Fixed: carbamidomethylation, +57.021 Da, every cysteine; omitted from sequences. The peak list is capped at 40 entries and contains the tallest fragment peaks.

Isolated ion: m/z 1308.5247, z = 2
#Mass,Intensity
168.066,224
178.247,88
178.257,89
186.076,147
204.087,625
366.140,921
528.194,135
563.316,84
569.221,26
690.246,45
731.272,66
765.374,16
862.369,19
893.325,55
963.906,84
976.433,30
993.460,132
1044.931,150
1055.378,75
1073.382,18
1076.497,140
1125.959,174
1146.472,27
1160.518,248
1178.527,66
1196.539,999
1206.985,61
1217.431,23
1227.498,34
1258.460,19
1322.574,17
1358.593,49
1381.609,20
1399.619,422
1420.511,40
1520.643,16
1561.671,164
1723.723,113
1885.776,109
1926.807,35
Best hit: N(HexNAc4Hex5)NSDISSTR
Confidence in the match: probable
Other possibilities: nothing close
Molecular formula: C99H166N18O63 | Monoisotopic mass: 2615.0339 Da | Precursor mass error: +0.4 ppm | Explained intensity: 71% | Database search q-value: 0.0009 | From protein: Immunoglobulin heavy constant mu (IGHM, P01871) | Position in protein: 46-54 | Neutral mass: 2615.035 Da
Peaks accounted for:
- 168.066: HexNAc-2H2O oxonium
- 186.076: HexNAc-H2O oxonium
- 204.087: HexNAc oxonium
- 366.140: HexHexNAc oxonium
- 528.194: Hex2HexNAc oxonium
- 563.316: y5
- 765.374: y7
- 862.369: Y4++
- 993.460: Y0
- 1196.539: Y1
- 1399.619: Y2
- 1561.671: Y3
- 1723.723: Y4
- 1885.776: Y5

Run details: Biological source: Homo sapiens. Digestion protease: trypsin. Spectra were acquired by HCD fragmentation; the instrument was Orbitrap Fusion Lumos.